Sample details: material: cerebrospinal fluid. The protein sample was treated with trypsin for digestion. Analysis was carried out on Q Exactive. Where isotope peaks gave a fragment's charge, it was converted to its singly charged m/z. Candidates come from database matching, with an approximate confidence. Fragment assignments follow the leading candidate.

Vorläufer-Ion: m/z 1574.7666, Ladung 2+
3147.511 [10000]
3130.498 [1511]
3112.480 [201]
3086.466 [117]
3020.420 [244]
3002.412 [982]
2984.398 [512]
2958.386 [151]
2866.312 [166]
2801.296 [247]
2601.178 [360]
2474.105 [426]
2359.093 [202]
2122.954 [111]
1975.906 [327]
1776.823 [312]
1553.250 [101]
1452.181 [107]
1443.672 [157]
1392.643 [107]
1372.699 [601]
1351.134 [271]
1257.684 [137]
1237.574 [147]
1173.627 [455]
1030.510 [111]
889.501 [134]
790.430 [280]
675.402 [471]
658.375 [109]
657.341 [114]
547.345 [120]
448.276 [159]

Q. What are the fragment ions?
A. {"448.276": "y4", "547.345": "y5", "657.341": "b5", "658.375": "y6-NH3", "675.402": "y6", "790.430": "y7", "889.501": "y8", "1030.510": "b8", "1173.627": "y10", "1237.574": "b20^2+", "1257.684": "b10", "1351.134": "b22^2+", "1372.699": "b11", "1392.643": "b23-H2O^2+", "1443.672": "b24-NH3^2+", "1452.181": "b24^2+", "1776.823": "y15", "1975.906": "b16", "2122.954": "b17", "2359.093": "b19", "2474.105": "b20", "2984.398": "b25-H2O", "3002.412": "b25"}

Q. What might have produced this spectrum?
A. GKWERPFEVKDTEEEDFHVDQVTTVK, 99%